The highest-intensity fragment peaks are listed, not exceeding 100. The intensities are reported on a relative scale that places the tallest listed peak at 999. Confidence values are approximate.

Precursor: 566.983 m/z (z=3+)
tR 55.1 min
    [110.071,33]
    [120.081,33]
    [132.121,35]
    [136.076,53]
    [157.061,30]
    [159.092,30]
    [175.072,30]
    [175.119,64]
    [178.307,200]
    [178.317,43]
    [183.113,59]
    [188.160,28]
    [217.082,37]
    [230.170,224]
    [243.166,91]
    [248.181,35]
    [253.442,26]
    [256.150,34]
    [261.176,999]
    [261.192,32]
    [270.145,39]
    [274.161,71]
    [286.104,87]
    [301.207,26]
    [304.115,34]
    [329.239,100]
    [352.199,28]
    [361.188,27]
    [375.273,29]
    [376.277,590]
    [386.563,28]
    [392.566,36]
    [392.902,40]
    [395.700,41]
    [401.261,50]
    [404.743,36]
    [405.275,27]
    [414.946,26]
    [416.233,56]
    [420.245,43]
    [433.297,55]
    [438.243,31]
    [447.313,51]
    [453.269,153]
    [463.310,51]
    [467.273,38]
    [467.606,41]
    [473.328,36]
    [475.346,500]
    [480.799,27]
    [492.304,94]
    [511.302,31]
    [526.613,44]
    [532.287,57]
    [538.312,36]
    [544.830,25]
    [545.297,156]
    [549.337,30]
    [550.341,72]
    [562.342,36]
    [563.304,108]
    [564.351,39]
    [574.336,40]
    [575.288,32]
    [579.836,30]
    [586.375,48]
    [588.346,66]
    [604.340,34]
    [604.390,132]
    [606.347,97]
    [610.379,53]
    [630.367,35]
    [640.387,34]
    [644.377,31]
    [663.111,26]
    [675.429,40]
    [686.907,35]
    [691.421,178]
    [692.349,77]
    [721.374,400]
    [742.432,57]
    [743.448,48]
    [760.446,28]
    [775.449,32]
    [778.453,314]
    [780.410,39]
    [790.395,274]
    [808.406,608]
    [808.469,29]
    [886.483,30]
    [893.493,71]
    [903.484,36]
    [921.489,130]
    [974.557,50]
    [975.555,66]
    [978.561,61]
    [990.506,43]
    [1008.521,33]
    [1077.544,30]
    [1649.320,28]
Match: (+229.16)-VYNDSISSEVK(+229.16)
P(correct): 99%
Formula: C69[13C]8H125N15[15N]2O25
Monoisotopic mass: 1697.9242 Da
Measured neutral mass: 1697.927 Da
Peak identities:
808.41 → b_5
376.28 → y_1
475.35 → y_2
721.37 → b_4
778.45 → y_5
790.40 → b_5-H2O
230.17 → tag ion
691.42 → y_4
604.39 → y_3
921.49 → b_6
329.24 → b_1
606.35 → b_3
492.30 → b_2
286.10 → SSE-H2O internal
893.49 → a_6
978.56 → y_7
136.08 → imm Y
586.38 → y_3-H2O
990.51 → b_7-H2O
780.41 → a_5
217.08 → SE internal
903.48 → b_6-H2O
304.12 → SSE internal
1008.52 → b_7
1077.54 → b_8-H2O
157.06 → SS-H2O internal
175.07 → SS internal
760.45 → y_5-H2O

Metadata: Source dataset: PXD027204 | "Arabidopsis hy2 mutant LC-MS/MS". Sample source (organism): Arabidopsis thaliana. Experimental condition: strain: Col-4; material: seedlings; genotype: wild type; medium: half-strength Murashige and Skoog, 1% sucrose, agar; fraction: 5. Protein digestion was performed with trypsin. The spectra come from Orbitrap Fusion Lumos, and fragmentation was by HCD.